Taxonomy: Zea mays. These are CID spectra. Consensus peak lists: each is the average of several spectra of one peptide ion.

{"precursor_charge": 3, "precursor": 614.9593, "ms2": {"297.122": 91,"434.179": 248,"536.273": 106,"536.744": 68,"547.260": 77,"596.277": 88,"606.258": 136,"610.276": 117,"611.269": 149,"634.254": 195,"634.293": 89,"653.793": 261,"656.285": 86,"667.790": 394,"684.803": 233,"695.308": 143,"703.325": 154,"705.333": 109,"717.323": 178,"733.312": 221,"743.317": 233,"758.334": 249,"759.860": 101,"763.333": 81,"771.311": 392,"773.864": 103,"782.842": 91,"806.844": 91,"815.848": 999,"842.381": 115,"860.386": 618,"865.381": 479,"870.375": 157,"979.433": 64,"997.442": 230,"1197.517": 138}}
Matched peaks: 297.12 -> y2, 434.18 -> y3, 547.26 -> y4, 596.28 -> b10-H2O(2+), 611.27 -> y10(2+), 634.29 -> y5, 684.80 -> y11(2+), 695.31 -> PESLHM internal, 705.33 -> b12(2+), 758.33 -> y12(2+), 763.33 -> y6, 773.86 -> b13(2+), 806.84 -> y13-H2O(2+), 815.85 -> y13(2+), 842.38 -> y7-H2O, 860.39 -> y7, 865.38 -> y14(2+), 979.43 -> y8-H2O, 997.44 -> y8
First choice: IVDFFSHHPESLHMF, probability 99%
Formula: C87H119N21O22S; Theoretical neutral mass: 1841.8559 Da; Bonds covered: 12 of 14; Protein: Catalase isozyme 1 (CAT1, P18122); Species: Zea mays; Stretches of unproven order: S6-H7, M14-F15